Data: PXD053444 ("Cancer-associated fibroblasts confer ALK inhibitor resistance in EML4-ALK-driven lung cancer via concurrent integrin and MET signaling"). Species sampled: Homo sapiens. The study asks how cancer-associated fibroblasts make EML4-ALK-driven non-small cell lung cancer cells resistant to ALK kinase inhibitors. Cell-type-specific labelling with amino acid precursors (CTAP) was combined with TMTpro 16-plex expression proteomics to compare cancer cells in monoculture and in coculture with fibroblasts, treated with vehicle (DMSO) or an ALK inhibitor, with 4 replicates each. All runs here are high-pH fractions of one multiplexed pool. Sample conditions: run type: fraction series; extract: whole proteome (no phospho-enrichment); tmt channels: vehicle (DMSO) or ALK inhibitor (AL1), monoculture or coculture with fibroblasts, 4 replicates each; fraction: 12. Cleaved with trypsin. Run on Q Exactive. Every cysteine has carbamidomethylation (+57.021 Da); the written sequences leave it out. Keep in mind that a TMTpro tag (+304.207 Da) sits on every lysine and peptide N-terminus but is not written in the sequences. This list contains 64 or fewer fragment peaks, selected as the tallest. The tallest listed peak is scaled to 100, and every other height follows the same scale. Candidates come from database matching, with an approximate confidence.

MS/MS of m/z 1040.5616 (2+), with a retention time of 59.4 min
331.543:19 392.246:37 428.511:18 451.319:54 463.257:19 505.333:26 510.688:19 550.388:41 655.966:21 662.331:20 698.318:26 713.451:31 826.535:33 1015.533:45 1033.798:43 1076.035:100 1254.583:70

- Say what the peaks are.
  451.32 y1+ +K | 550.39 y2+ +V | 713.45 y3+ +Y | 826.54 y4+ +I | 392.25 b1+ +S | 505.33 b2+ +I | 1254.58 b9+

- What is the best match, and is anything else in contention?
  * SITGEEMSDIYVK (secure, 99%)

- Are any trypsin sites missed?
  Missed cleavages: none.

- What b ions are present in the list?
  b1, b2 and b9.

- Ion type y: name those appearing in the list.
  y1, y2, y3 and y4.